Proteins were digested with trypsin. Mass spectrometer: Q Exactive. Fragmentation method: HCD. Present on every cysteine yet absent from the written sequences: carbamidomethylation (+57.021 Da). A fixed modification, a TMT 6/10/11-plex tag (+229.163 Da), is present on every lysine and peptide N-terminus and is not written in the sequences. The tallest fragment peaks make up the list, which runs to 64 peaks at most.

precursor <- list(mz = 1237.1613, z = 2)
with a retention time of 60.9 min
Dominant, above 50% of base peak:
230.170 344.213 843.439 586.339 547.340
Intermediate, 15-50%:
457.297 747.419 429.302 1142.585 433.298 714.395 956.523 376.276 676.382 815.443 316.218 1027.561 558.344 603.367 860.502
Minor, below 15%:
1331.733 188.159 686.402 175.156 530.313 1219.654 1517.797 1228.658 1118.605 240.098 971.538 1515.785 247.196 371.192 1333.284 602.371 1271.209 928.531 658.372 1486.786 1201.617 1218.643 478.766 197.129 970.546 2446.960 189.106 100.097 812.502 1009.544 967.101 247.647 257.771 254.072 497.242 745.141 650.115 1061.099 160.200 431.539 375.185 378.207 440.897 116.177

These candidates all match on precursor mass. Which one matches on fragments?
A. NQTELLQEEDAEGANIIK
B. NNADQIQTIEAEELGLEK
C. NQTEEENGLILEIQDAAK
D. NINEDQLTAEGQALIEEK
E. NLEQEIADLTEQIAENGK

It is E, NLEQEIADLTEQIAENGK.

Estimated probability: 99%
Ion assignments: tag ion at 230.170 | a1 at 316.218 | b1 at 344.213 | LEQ internal at 371.192 | y1 at 376.276 | a2 at 429.302 | y2 at 433.298 | b2 at 457.297 | y3-NH3 at 530.313 | y3 at 547.340 | a3 at 558.344 | b3 at 586.339 | y4-H2O at 658.372 | y4 at 676.382 | a4 at 686.402 | b4 at 714.395 | y5 at 747.419 | a5 at 815.443 | b5 at 843.439 | y6 at 860.502 | a6 at 928.531 | b6 at 956.523 | y7-H2O at 970.546 | y7-NH3 at 971.538 | b7-H2O at 1009.544 | b7 at 1027.561 | b8 at 1142.585 | y9-NH3 at 1201.617 | y9 at 1218.643 | y9 iso1 at 1219.654 | precursor-NH3²⁺ at 1228.658 | y10 at 1331.733 | y12 at 1517.797